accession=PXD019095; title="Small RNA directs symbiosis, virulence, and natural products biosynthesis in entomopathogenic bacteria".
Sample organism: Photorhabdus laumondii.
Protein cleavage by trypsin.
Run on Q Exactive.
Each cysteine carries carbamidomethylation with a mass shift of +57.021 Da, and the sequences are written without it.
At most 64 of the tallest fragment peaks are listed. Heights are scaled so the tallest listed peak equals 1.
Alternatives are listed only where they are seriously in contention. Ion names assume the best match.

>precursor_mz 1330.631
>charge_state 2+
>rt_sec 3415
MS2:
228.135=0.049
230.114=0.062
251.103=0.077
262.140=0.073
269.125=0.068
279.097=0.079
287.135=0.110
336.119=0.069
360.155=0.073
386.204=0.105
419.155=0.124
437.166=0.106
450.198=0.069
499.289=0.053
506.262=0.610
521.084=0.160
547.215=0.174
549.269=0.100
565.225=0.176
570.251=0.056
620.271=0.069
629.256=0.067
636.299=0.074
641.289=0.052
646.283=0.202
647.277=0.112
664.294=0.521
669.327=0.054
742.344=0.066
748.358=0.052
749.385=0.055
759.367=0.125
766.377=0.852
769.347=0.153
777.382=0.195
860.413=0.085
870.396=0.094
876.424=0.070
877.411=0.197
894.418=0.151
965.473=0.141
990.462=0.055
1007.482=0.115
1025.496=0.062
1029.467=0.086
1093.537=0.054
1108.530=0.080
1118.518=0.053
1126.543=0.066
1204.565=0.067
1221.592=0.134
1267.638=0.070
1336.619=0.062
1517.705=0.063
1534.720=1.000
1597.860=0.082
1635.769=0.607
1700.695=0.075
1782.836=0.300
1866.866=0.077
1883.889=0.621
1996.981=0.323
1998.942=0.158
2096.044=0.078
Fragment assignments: [(1534.720, "y13"), (766.377, "y6"), (1883.889, "y16"), (506.262, "y4"), (1635.769, "y14"), (664.294, "b6"), (1996.981, "y17"), (1782.836, "y15"), (646.283, "b6-H2O"), (877.411, "y7-NH3"), (777.382, "b7"), (565.225, "b5"), (547.215, "b5-H2O"), (965.473, "y8"), (1221.592, "y10"), (759.367, "b7-H2O"), (419.155, "b4-H2O"), (1007.482, "b9-H2O"), (647.277, "b6-H2O isotope"), (287.135, "internal GTQ"), (437.166, "b4"), (386.204, "internal GTQV"), (860.413, "b8-H2O"), (1108.530, "b10-H2O"), (279.097, "b2"), (2096.044, "y18"), (251.103, "a2"), (1866.866, "y16-NH3"), (636.299, "a6"), (360.155, "internal PFD"), (262.140, "y2"), (876.424, "y7-H2O"), (450.198, "internal YGTQ"), (620.271, "internal PYPFD"), (336.119, "b3"), (269.125, "internal GTQ-H2O"), (1204.565, "y10-NH3"), (1126.543, "b10"), (1517.705, "y13-NH3"), (230.114, "internal TQ"), (1336.619, "y11"), (1025.496, "b9"), (570.251, "internal PTDQQ"), (749.385, "a7"), (1093.537, "y9"), (669.327, "y5"), (641.289, "internal PTDQQA"), (228.135, "internal QV")]
Putative peptide: DYGTQVITFTPTDQQAQPYPFDK 99%
Calculated mass: 2659.2442 Da
Explained intensity: 85%
Bonds covered: 17 of 22
Taxon: Photorhabdus laumondii
Precursor neutral mass: 2659.247 Da